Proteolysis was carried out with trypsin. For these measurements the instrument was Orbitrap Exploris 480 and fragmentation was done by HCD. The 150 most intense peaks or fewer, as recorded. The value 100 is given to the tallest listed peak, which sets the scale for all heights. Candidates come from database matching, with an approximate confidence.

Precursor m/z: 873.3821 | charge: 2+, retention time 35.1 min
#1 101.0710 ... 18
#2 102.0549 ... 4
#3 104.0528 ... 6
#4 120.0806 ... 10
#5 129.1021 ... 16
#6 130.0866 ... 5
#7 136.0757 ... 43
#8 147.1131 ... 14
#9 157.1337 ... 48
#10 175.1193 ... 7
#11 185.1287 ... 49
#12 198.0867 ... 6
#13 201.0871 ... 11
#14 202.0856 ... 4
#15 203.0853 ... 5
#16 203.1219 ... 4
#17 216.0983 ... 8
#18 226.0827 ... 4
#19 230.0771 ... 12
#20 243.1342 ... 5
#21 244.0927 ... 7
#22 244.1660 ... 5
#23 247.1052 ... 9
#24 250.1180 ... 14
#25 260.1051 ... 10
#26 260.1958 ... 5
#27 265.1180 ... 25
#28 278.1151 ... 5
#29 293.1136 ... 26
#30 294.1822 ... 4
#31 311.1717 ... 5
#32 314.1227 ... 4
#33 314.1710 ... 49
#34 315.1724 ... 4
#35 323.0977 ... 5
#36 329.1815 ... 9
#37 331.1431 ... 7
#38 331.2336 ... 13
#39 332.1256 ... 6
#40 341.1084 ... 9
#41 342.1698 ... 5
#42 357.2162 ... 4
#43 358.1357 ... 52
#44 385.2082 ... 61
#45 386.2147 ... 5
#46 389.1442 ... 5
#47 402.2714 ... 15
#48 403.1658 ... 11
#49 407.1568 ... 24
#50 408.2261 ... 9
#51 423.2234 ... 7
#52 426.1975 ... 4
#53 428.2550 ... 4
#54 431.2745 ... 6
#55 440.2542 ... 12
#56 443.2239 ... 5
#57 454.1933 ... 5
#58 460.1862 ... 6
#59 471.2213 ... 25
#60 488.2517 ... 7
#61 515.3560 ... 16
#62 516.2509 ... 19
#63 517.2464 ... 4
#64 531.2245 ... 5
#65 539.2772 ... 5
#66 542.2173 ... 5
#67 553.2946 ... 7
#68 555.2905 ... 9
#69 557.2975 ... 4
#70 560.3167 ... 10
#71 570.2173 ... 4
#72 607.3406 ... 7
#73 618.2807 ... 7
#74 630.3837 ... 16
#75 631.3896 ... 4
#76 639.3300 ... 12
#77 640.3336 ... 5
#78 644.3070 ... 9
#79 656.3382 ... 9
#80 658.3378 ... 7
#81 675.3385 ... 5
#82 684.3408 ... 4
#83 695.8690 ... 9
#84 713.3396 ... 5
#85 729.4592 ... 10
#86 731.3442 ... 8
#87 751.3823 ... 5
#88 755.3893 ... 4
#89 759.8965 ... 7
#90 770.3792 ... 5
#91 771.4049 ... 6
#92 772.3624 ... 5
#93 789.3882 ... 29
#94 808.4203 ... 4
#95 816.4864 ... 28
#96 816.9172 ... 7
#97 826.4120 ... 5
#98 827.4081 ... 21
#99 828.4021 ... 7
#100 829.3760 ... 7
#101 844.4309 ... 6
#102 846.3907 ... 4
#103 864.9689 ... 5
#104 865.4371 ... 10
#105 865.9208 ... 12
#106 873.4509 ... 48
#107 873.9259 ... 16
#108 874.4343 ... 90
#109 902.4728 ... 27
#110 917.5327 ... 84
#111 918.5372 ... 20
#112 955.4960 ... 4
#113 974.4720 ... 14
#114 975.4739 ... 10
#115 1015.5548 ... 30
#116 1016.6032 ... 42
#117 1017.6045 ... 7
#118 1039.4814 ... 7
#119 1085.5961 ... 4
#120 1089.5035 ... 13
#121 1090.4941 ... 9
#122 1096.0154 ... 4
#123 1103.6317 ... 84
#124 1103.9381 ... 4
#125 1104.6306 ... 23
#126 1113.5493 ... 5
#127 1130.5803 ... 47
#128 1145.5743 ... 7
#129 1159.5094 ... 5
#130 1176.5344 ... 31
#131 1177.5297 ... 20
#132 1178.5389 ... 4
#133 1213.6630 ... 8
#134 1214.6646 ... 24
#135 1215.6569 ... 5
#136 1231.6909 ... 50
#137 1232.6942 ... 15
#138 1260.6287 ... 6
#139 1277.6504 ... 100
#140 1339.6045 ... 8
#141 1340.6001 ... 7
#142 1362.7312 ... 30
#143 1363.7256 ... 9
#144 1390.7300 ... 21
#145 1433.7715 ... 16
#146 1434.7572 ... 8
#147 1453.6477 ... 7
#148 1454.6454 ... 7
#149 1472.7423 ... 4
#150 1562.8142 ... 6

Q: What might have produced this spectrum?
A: YENYSDFGNTFNFK 0.99

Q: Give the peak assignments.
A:
147.1131  y(1)
294.1822  y(2)
408.2261  y(3)
555.2905  y(4)
656.3382  y(5)
770.3792  y(6)
827.4081  y(7)
974.4720  y(8)
1089.5035  y(9)
1176.5344  y(10)
1339.6045  y(11)
1453.6477  y(12)
293.1136  b(2)
407.1568  b(3)
570.2173  b(4)
129.1021  y(1)-H2O
130.0866  y(1)-NH3
1159.5094  y(10)-NH3
389.1442  b(3)-H2O
265.1180  a(2)
102.0549  immonium E
120.0806  immonium F
136.0757  immonium Y
975.4739  y(8) 13C
1177.5297  y(10) 13C
1178.5389  y(10) 13C2
1340.6001  y(11) 13C
1454.6454  y(12) 13C
Looks chimeric with: AIEAMQSVTSVDLAAIK (2+, m/z 873.97): b(2) 185.1287, y(2) 260.1958, b(3) 314.1710, y(3) 331.2336, b(4) 385.2082, y(4) 402.2714, y(5) 515.3560, b(5) 516.2509, y(6) 630.3837, b(6) 644.3070, b(7) 731.3442, y(8) 816.4864, y(9) 917.5327, y(10) 1016.6032, y(11) 1103.6317, y(12) 1231.6909, y(13) 1362.7312, y(14) 1433.7715, y(15) 1562.8142